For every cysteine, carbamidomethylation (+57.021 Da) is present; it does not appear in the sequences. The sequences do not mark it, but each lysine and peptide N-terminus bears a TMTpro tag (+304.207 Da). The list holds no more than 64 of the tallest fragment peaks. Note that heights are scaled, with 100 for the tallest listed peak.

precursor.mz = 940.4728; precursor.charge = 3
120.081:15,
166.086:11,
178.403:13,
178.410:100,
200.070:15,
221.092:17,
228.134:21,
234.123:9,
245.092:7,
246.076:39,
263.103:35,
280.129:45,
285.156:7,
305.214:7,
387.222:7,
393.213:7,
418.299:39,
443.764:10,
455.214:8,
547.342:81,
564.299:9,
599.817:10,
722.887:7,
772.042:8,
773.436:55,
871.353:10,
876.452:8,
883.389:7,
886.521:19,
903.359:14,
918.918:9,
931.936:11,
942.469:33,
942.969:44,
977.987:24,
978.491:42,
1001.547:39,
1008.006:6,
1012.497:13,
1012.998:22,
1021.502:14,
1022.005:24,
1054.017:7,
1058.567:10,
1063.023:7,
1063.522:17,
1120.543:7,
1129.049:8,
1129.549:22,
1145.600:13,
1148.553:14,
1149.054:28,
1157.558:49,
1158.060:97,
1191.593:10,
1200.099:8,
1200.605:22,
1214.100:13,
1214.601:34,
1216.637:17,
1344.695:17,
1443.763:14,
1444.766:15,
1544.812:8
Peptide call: IEPELDGSAQVTSHDASTNGLINF
ID confidence: 0.99
Other contenders: none
PTMs: only the fixed ones | Monoisotopic mass: 2818.3946 Da | Precursor error: +0.7 ppm | Bonds covered: 19 of 23 | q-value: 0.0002 | Source protein: Glucose-6-phosphate isomerase (GPI, P06744) | Protein's organism: Homo sapiens | Precursor neutral mass: 2818.397 Da | Cleavage: one end was not made by the enzyme
Peak labels: 120.08 is Imm-F; 166.09 is y1; 228.13 is int QV; 263.10 is y2-NH3; 280.13 is y2; 285.16 is int NGL; 305.21 is tag ion; 393.21 is y3; 418.30 is b1; 455.21 is int PELD; 547.34 is b2; 773.44 is b4; 886.52 is b5; 942.47 is b15++; 942.97 is b15++ 13C; 977.99 is b16++; 978.49 is b16++ 13C; 1001.55 is b6; 1012.50 is b17-H2O++; 1013.00 is b17-NH3++; 1021.50 is b17++; 1022.01 is b17++ 13C; 1058.57 is b7; 1063.02 is b18-H2O++; 1063.52 is b18-NH3++; 1120.54 is b19-NH3++; 1129.05 is b19++; 1145.60 is b8; 1148.55 is b20-H2O++; 1149.05 is b20-NH3++; 1157.56 is b20++; 1158.06 is b20++ 13C; 1214.10 is b21++; 1214.60 is b21++ 13C; 1216.64 is b9; 1344.70 is b10; 1443.76 is b11; 1444.77 is b11 13C; 1544.81 is b12

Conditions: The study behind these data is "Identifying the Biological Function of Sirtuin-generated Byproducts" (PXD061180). Sample organism: Homo sapiens. Conditions of this sample: strain: HCT116; material: cell lysate; extract: soluble fraction after 48-58 °C heat gradient; multiplexed treatments: water control, O-acetyl-ADP-ribose, ADP-ribose, nicotinamide, NAD, AMP (1 mM each). Proteolysis was carried out with trypsin. The measurements used Orbitrap Fusion Lumos as the mass spectrometer and HCD for fragmentation.